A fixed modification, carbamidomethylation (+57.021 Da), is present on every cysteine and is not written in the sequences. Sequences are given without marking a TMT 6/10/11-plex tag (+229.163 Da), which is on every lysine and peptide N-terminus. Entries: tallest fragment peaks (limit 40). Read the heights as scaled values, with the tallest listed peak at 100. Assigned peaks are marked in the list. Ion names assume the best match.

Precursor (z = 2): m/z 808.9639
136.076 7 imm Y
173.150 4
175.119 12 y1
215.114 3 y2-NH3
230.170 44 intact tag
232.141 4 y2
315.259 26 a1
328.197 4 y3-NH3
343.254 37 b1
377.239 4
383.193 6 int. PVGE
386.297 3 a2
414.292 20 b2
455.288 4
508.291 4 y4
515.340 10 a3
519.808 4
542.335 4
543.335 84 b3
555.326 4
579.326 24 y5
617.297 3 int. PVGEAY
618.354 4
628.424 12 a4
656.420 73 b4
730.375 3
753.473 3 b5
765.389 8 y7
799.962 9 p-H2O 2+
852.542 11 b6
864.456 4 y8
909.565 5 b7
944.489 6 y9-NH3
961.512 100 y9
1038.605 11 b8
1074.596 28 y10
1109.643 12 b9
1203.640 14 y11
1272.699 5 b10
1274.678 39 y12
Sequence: IAEIPVGEAYLGR [0.99]
PTMs: only the fixed ones
Molecular formula: C71[13C]4H122N17[15N]O21
Precursor mass error: -0.2 ppm
Matched intensity: 95%
Backbone bonds with an ion: 12 of 12
Protein match: ATP synthase subunit alpha, chloroplastic (atpA, P26526)
Residues: 95-107
Precursor neutral mass: 1615.913 Da

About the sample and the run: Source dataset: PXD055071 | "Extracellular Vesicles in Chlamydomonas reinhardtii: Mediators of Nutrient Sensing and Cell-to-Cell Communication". The biological source of the sample is Chlamydomonas reinhardtii. Recorded for this sample: material: extracellular vesicles from culture medium. Proteolysis was carried out with trypsin. Setup: Orbitrap Fusion, HCD.